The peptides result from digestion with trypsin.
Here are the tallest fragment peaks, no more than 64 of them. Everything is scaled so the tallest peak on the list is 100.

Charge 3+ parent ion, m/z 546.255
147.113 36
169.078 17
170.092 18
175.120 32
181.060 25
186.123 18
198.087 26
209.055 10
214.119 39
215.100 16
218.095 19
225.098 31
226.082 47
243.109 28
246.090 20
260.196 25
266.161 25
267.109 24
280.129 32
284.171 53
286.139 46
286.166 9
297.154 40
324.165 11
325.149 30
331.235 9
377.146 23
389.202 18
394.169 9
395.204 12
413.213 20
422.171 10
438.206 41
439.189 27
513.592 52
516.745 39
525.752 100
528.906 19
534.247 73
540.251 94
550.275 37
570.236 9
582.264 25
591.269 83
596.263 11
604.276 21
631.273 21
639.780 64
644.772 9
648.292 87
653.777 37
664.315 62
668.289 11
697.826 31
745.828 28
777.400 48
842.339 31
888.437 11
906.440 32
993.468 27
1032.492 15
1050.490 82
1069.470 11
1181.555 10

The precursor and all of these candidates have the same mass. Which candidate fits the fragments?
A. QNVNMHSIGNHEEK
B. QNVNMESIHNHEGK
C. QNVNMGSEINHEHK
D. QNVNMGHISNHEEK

C: QNVNMGSEINHEHK.

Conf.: secure
Fragment annotation: 525.752: y9 2+, 540.251: precursor-H2O 3+, 648.292: y11 2+, 591.269: y10 2+, 1050.490: y9, 639.780: y11-NH3 2+, 664.315: y5, 284.171: y2, 777.400: y6, 226.082: b2-NH3, 438.206: b4-H2O, 214.119: internal-NV, 516.745: y9-H2O 2+, 550.275: y4, 147.113: y1, 906.440: y7, 697.826: y12 2+, 842.339: b8-H2O, 225.098: b2-H2O, 325.149: b3-NH3, 745.828: b13 2+, 243.109: b2, 439.189: b4-NH3, 993.468: y8, 582.264: y10-H2O 2+, 266.161: y2-H2O, 267.109: internal-HE, 413.213: y3, 246.090: internal-NM, 218.095: internal-NM-CO, 186.123: internal-NV-CO, 389.202: y6 2+, 1032.492: y9-H2O, 395.204: y3-H2O, 668.289: b12-H2O 2+, 324.165: b3-H2O, 888.437: y7-H2O, 1069.470: b10-H2O, 570.236: b5-NH3